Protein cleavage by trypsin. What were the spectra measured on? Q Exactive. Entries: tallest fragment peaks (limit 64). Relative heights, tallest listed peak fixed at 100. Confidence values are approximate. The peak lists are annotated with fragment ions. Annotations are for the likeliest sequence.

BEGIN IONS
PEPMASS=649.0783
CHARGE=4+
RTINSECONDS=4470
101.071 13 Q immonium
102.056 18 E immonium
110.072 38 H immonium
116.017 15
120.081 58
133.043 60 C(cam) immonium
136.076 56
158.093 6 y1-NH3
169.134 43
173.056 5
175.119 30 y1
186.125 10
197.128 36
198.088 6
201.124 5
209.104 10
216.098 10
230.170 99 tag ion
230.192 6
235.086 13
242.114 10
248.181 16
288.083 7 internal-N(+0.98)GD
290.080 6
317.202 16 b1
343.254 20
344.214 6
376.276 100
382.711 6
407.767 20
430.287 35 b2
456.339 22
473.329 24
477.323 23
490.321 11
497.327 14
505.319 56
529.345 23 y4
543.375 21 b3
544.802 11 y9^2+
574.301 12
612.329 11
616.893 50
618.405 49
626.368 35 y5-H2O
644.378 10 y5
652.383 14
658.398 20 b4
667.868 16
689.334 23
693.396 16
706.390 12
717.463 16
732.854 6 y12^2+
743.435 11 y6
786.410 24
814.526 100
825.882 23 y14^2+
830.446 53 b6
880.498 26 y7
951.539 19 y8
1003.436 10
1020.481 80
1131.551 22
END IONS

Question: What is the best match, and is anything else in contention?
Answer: (+229.16)-SLLN(+0.98)GDIGEC(+57.02)TDHAHVDLQLR, 0.99

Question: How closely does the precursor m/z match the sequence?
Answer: The deviation from the calculated m/z of 649.0774 is +1.4 ppm.

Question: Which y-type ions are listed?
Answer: y1, y4, y5, y6, y7, y8, y9, y12 and y14.

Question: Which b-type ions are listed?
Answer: b1, b2, b3, b4 and b6.